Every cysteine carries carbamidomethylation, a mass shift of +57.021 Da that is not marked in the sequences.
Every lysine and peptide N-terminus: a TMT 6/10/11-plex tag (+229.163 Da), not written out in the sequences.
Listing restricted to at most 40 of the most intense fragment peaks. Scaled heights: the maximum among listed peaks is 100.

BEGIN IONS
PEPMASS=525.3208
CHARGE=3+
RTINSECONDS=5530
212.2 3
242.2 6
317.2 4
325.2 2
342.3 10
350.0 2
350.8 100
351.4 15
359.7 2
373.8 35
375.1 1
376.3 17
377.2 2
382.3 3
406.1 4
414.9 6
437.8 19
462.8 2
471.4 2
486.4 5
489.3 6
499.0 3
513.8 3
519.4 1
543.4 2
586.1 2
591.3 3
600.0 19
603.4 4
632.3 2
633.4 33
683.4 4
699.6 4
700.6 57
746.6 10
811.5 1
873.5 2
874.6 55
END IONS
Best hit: QAGFLQPNIK
ID confidence: 99%
Molecular formula: C67[13C]8H122N16[15N]2O18 | Theoretical neutral mass: 1572.9394 Da | Mass error: +0.8 ppm | Explained intensity: 81% | Species: Paratrimastix pyriformis | Precursor neutral mass: 1572.941 Da | Order taken from the database: Q1-F4
Annotated peaks: 350.8: y4^2 | 373.8: b5^2 | 376.3: y1 | 377.2: y1 13C | 414.9: y5^2 | 437.8: b6^2 | 489.3: y2 | 543.4: b8^2 | 600.0: b9^2 | 603.4: y3 | 633.4: b4 | 700.6: y4 | 746.6: b5 | 874.6: b6

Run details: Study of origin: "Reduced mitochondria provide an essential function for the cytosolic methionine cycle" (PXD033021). This sample is of Paratrimastix pyriformis origin. Sample details: material: cells; tmt channels: differential centrifugation subcellular fractions (LOPIT). Digested with trypsin. Instrument: Orbitrap Fusion; fragmentation: CID. Fragment tolerance: 0.5 m/z.